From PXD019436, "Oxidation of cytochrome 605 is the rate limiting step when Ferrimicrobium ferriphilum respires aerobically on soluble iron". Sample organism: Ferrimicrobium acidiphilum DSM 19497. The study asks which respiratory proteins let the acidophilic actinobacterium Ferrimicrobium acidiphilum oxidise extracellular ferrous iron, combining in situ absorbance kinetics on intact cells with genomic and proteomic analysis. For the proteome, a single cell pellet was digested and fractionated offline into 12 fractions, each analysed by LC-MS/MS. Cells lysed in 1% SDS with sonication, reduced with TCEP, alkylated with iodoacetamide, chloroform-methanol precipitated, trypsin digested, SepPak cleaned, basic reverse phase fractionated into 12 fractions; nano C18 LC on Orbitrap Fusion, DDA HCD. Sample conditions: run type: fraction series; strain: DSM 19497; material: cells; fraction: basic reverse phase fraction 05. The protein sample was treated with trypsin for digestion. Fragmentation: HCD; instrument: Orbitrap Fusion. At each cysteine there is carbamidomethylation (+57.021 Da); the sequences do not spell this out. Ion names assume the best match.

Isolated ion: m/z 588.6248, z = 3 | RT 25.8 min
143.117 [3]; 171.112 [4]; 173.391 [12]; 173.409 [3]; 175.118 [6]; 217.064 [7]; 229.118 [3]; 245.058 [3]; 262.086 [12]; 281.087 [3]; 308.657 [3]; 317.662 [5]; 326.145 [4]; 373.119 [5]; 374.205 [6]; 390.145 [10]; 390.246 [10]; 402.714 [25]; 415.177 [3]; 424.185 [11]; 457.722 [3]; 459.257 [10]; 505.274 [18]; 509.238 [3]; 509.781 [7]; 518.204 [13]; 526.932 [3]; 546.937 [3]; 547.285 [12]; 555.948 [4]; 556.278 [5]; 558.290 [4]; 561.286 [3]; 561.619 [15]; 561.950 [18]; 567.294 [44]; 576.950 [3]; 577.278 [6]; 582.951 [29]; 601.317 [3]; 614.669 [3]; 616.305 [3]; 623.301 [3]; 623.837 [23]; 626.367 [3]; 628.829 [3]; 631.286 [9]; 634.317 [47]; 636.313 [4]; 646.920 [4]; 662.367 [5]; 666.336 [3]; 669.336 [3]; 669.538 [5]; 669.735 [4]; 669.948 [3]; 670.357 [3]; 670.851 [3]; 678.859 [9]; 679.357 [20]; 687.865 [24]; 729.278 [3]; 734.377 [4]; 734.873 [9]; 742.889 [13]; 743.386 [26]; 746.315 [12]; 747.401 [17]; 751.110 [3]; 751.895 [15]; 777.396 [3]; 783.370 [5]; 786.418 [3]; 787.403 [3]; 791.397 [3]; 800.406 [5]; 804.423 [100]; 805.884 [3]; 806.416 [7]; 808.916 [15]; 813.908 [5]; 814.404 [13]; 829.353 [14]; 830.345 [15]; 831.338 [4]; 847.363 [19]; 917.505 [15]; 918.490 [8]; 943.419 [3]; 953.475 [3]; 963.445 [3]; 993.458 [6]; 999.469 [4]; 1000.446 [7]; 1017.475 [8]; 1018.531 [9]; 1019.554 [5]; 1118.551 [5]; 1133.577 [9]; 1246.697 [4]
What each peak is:
175.118,y1
390.246,y3
505.274,y4
634.317,y5
317.662,y5^2
747.401,y6
374.205,y6^2
804.423,y7
402.714,y7^2
917.505,y8
459.257,y8^2
509.781,y9^2
1133.577,y10
567.294,y10^2
623.837,y11^2
687.865,y12^2
751.895,y13^2
808.916,y14^2
262.086,b2
390.145,b3
518.204,b4
631.286,b5
746.315,b6
847.363,b7
1017.475,b9
616.305,y5-H2O
308.657,y5-H2O^2
786.418,y7-H2O
787.403,y7-NH3
558.290,y10-H2O^2
678.859,y12-H2O^2
679.357,y12-NH3^2
742.889,y13-H2O^2
743.386,y13-NH3^2
800.406,y14-NH3^2
245.058,b2-NH3
326.145,b3-CH4SO
373.119,b3-NH3
783.370,b7-CH4SO
829.353,b7-H2O
943.419,b8-NH3
953.475,b9-CH4SO
1000.446,b9-NH3
582.951,prec-NH3^3
143.117,int(LG-CO)
171.112,int(LG)
229.118,int(LD)
Sequence: M(ox)NQQLDTLGIEDSKR (0.99)
Modifications: oxidation on M1; Calculated monoisotopic mass: 1762.8520 Da; Intensity explained: 70%; Cleavages seen: 13 of 14; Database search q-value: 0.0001; Source protein: Polyribonucleotide nucleotidyltransferase (pnp, A0A0D8FYI0)